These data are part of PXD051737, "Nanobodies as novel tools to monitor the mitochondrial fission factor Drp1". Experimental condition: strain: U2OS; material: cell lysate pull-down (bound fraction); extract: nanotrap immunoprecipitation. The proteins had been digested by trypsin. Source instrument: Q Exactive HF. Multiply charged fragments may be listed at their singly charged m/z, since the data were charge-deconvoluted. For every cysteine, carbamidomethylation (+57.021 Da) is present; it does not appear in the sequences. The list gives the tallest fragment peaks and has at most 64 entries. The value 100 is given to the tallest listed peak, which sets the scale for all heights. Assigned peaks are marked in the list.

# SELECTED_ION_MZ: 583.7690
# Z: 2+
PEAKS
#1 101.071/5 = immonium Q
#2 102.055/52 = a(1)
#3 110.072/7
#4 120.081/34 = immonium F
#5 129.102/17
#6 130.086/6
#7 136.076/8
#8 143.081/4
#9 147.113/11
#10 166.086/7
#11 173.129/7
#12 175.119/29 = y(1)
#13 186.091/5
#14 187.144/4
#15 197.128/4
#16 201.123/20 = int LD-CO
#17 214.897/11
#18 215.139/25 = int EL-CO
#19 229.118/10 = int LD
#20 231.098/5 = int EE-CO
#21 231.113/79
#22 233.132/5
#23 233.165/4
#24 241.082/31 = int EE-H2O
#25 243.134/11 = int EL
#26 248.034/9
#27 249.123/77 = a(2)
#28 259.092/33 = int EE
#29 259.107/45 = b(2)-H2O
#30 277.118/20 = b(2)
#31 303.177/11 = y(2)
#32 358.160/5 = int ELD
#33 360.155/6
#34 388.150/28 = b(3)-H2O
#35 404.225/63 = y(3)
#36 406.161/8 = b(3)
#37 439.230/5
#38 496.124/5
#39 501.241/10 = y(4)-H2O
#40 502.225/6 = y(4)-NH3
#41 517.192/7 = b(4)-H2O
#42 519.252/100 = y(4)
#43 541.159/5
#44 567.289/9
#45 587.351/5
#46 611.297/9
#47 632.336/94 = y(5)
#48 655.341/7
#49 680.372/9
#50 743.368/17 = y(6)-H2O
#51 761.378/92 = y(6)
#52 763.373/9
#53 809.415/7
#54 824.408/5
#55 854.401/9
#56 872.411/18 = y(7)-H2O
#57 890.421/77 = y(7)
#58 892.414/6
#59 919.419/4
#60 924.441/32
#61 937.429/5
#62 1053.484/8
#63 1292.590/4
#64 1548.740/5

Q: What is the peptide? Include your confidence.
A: EFEELDTQR - 99%

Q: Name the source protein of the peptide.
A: Tyrosine-protein phosphatase non-receptor type 2 (PTPN2, P17706), residues 8 to 16.

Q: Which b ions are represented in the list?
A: b2 and b3.

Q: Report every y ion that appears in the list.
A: y1, y2, y3, y4, y5, y6 and y7.

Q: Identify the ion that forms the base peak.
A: The ion y(4) gives the peak at m/z 519.252; it corresponds to the last 4 residues (DTQR), charge 1+.